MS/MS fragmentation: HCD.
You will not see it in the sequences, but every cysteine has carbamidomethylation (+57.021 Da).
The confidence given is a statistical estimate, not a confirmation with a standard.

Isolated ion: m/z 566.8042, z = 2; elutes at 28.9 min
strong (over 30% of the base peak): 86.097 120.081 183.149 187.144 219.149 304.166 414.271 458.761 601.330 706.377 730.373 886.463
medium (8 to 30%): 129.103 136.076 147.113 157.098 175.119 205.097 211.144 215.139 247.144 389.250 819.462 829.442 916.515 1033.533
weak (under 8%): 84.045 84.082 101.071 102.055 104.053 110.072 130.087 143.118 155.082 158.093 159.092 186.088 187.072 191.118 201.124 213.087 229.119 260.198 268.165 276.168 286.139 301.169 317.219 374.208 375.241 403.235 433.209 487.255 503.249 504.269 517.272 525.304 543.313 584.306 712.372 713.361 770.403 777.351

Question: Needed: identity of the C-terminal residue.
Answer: Arginine (R)

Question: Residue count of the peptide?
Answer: 10 amino acid residues.

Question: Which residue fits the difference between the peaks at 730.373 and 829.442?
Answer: The gap amounts to 99.069; the matching residue is valine (V) at residue mass 99.068.

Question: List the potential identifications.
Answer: VFGVEPDLTR
How sure: very strong, 99%

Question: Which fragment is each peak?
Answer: 84.05 (immonium E-H2O) | 86.10 (immonium L/I) | 102.06 (immonium E) | 120.08 (immonium F) | 129.10 (int. GV-CO) | 157.10 (int. GV) | 158.09 (y1-NH3) | 175.12 (y1) | 187.14 (int. LT-CO) | 201.12 (int. VE-CO) | 205.10 (int. FG) | 213.09 (int. PD) | 215.14 (int. LT) | 219.15 (a2) | 229.12 (int. VE) | 247.14 (b2) | 276.17 (y2) | 286.14 (int. GVE) | 301.17 (y5^2+) | 304.17 (b3) | 375.24 (a4) | 389.25 (y3) | 403.24 (b4) | 433.21 (int. FGVE) | 487.26 (y4-NH3) | 517.27 (y9^2+) | 584.31 (y5-NH3) | 601.33 (y5) | 730.37 (y6) | 829.44 (y7) | 886.46 (y8) | 1033.53 (y9)

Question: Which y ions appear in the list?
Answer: y1, y2, y3, y5, y6, y7, y8 and y9.

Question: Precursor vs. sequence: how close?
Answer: The theoretical m/z is 566.8035, which gives an error of +1.3 ppm.